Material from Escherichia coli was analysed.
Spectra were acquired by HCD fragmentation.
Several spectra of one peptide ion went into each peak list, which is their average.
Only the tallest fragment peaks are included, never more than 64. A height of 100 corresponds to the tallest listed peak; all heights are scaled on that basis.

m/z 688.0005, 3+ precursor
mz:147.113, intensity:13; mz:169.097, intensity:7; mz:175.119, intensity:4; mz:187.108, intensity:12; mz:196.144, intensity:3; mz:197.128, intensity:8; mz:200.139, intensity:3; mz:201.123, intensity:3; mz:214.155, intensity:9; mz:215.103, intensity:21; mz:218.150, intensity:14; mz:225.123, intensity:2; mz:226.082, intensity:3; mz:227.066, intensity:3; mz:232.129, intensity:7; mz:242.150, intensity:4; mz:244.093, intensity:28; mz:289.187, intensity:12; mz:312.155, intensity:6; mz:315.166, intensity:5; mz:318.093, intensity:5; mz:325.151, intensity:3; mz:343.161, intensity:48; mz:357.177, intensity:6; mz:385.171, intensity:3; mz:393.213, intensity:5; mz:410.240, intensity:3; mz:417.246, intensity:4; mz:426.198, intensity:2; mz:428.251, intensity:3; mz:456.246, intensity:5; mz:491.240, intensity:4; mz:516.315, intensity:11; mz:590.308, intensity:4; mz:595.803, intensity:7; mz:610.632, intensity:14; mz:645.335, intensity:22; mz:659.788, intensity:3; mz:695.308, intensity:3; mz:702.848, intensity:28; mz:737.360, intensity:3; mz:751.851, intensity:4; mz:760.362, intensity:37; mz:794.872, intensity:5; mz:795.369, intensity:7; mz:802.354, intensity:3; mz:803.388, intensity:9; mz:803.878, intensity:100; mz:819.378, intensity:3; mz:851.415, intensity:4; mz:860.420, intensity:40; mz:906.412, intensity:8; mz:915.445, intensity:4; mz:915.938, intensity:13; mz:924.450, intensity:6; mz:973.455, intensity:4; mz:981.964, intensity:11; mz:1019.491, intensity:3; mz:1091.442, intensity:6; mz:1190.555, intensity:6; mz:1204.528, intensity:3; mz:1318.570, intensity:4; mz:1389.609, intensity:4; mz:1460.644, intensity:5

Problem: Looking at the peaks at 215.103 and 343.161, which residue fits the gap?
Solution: A difference of 128.058 is observed; it matches glutamine (Q), residue mass 128.059.

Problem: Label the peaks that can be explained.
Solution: y1 +K 147.113, y2 +A 218.150, y3 +A 289.187, y4 +Q 417.246, y5 +V 516.315, y11++ 595.803, y12++ +V 645.335, y13++ +D 702.848, y14++ +N(+0.98) 760.362, y15++ +S 803.878, y16++ +L 860.420, y17++ +Q 924.450, y18++ +D 981.964, b2 +VD 215.103, b3 +Q 343.161, b4 +L 456.246, y2-H2O 200.139, y2-NH3 201.123, y14-NH3++ 751.851, y15-H2O++ 794.872, y15-NH3++ 795.369, y16-H2O++ 851.415, y17-H2O++ 915.445, y17-NH3++ 915.938, y18-NH3++ 973.455, b3-H2O 325.151, a2 187.108, a3 315.166, a4 428.251, internal QL-CO 214.155, internal QL 242.150, internal DQ 244.093, internal SN(+0.98)D 318.093, internal DQL 357.177

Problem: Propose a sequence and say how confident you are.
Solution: VDQLSN(+0.98)DVNAMRSDVQAAK
Confidence: secure, 99%
Lower-ranked matches: none

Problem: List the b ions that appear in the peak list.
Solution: b2, b3 and b4.

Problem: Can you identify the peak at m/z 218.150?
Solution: The annotation at m/z 218.150 is y2, which stands for the last 2 residues (AK), charge 1+.